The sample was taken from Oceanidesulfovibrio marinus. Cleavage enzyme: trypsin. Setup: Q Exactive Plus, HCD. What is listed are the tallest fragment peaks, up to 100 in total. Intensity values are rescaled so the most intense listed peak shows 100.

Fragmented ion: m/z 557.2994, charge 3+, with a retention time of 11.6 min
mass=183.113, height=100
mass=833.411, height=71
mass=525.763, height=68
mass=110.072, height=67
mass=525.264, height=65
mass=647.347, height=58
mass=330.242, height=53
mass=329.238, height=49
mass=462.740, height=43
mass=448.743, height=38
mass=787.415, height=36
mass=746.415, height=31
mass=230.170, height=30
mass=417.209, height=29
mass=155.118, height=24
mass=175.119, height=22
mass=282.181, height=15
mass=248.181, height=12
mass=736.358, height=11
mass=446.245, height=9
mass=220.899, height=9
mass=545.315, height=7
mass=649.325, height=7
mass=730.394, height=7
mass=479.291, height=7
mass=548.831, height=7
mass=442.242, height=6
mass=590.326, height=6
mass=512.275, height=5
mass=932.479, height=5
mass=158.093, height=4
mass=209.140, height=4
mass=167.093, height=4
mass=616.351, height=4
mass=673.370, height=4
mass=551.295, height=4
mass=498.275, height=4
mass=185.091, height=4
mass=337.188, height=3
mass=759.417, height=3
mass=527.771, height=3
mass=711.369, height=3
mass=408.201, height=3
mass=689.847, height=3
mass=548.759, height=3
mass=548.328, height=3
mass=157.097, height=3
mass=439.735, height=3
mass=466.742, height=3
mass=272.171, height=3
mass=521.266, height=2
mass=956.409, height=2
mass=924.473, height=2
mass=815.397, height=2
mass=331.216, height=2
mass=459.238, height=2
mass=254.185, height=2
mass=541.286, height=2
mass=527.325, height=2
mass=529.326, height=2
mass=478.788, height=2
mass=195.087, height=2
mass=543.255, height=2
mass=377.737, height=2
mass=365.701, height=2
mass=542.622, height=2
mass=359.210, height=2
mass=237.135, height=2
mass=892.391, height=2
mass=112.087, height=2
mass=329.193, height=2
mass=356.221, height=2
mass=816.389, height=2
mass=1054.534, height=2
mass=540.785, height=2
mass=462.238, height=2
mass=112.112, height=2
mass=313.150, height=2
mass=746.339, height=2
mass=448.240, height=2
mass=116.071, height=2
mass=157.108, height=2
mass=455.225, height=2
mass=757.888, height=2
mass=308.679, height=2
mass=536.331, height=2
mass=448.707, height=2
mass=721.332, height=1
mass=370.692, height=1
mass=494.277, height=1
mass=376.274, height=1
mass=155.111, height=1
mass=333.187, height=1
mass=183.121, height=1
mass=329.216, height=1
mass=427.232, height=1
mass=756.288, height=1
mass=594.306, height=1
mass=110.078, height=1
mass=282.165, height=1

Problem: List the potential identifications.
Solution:
1. [TMT6plex]-TDVAGGGHVGSQTVR: 99%

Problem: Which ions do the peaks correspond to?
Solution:
| m/z | ion |
|---|---|
| 110.072 | imm. H |
| 112.087 | imm. R-NH3 |
| 157.108 | y(1)-H2O |
| 158.093 | y(1)-NH3 |
| 175.119 | y(1) |
| 230.170 | intact tag |
| 331.216 | b(1) |
| 442.242 | y(8)++ |
| 446.245 | b(2) |
| 462.238 | y(9)-NH3++ |
| 462.740 | b(8)++ |
| 512.275 | b(9)++ |
| 527.771 | y(11)++ |
| 540.785 | b(10)++ |
| 541.286 | b(10)++ isotope |
| 545.315 | b(3) |
| 551.295 | prec-H2O+++ |
| 590.326 | y(5) |
| 616.351 | b(4) |
| 647.347 | y(6) |
| 673.370 | b(5) |
| 689.847 | b(13)-H2O++ |
| 730.394 | b(6) |
| 746.415 | y(7) |
| 759.417 | a(7) |
| 787.415 | b(7) |
| 924.473 | b(8) |
| 1054.534 | y(11) |

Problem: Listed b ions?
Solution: b1, b2, b3, b4, b5, b6, b7, b8, b9 and b10.

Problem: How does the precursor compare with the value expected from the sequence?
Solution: The theoretical value, m/z 557.2988, yields a relative error of +1.0 ppm.

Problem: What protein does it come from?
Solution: Serine/threonine protein phosphatase (E8L03_16395, A0ABX6NLB2), residues 159 to 173; it is shared, with other genes numbering 1.